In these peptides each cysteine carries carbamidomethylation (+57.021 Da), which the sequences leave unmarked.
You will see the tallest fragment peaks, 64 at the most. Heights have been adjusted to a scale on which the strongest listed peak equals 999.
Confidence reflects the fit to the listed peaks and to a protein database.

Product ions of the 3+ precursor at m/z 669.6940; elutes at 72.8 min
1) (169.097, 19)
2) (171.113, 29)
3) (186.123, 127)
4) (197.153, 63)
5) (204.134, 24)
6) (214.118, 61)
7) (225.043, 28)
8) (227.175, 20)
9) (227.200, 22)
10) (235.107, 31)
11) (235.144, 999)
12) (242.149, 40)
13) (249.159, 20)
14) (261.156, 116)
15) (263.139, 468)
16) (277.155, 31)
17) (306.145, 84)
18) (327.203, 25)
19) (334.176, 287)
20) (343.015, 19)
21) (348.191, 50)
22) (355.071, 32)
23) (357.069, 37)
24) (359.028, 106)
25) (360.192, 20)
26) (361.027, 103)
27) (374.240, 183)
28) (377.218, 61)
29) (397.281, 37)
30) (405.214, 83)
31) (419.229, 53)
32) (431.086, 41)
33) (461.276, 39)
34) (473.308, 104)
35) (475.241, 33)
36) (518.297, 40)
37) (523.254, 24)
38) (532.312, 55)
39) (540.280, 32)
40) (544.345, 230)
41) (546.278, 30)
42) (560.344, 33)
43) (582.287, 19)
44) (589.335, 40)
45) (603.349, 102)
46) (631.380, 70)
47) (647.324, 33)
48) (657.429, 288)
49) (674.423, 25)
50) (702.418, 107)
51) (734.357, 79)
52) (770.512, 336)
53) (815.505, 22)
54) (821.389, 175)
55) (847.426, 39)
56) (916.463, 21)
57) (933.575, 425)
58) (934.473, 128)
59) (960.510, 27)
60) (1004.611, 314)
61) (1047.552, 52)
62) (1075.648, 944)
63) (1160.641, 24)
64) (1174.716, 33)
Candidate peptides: {"NVISFTGQLLLSSTAWNR": "90%"}
Chemical formula: C90H143N25O27; Calculated monoisotopic mass: 2006.0585 Da; Explained intensity: 12%; Bond coverage: 10 of 17; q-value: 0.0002; Protein match: Ceramide phosphoethanolamine synthase (Cpes, O77475); Position in protein: 272-289; Taxon: Drosophila melanogaster; Order taken from the database: N1-V2, S4-Q8, W16-R18
Assigned peaks: a2 186.123, b2 214.118, b3 327.203, y3 475.241, y4 546.278, y5 647.324, y6 734.357, y7 821.389, b8 847.426, y8-H2O 916.463, y8 934.473, b9 960.510, y9 1047.552, y10 1160.641
Likely also present: YVAAYLLAVLGGK (2+, m/z 669.40): y2 204.134, y3 261.156, b2 263.139, b3 334.176, y4 374.240, b4 405.214, y5 473.308, y6 544.345, y7 657.429, y8 770.512, y9 933.575, y10 1004.611, y11 1075.648, y12 1174.716

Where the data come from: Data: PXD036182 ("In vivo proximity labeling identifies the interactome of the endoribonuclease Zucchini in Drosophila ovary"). The origin of the sample is Drosophila melanogaster. Sample details: material: ovary; extract: streptavidin-enriched biotinylated peptides. The proteins had been digested by trypsin. MS/MS on Orbitrap Eclipse, fragmentation by HCD.